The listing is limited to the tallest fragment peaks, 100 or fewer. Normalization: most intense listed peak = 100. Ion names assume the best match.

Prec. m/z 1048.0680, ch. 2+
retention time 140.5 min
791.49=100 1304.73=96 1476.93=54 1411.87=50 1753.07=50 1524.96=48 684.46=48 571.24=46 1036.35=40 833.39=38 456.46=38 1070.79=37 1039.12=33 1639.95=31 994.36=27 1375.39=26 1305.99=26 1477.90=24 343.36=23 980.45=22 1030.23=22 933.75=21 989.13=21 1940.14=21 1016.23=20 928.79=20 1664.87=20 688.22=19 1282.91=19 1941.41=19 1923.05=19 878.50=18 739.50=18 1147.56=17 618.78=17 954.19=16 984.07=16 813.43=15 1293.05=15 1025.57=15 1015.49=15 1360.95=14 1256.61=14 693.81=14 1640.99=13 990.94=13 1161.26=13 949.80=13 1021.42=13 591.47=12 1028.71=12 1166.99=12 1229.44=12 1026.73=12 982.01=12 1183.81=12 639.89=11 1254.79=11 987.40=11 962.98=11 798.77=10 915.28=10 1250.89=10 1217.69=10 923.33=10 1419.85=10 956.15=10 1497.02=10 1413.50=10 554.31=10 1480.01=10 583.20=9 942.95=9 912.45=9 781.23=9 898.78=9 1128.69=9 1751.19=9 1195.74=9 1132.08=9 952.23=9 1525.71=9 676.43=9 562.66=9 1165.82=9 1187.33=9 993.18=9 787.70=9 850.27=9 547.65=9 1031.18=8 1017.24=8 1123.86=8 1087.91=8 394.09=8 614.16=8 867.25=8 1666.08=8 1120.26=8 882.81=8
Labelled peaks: y5 571.24 | y6 684.46 | y7 813.43 | y8 912.45 | y10 1070.79 | y11 1217.69 | y12 1304.73 | y13 1419.85 | y14 1476.93 | y15 1639.95 | y16 1753.07 | b1 343.36 | b2 456.46 | b4 676.43 | b5 791.49 | b6 878.50 | b7 1025.57 | b9 1183.81 | b10 1282.91 | b11 1411.87 | b12 1524.96 | b14 1751.19 | b9-H2O 1165.82 | a3 591.47 | precursor-H2O 2+ 1039.12 | b7 iso1 1026.73 | y14 iso1 1477.90 | y15 iso1 1640.99
Suggested sequence: (+229.16)-ILYGDSFSAVEIPEAVR, 0.99
Modified residues: a TMT 6/10/11-plex tag on the N-terminus
Theoretical neutral mass: 2094.1200 Da
Precursor error: +0.7 ppm
Intensity explained: 46%
Cleavages seen: 12 of 16
Source protein: Beta-alanine synthase (PAPYR_7641, A0ABQ8UCJ0)
Measured neutral mass: 2094.121 Da
Residues whose order the peaks leave open: S8-A9, P13-E14, A15-R17

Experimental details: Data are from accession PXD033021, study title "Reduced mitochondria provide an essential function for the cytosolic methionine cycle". Organism(s): Paratrimastix pyriformis. The sample: material: cells; tmt channels: differential centrifugation subcellular fractions (LOPIT). Enzymatic digestion was performed using trypsin. Setup: Orbitrap Fusion, CID. Low-resolution MS/MS; allow 0.5 m/z on fragment masses.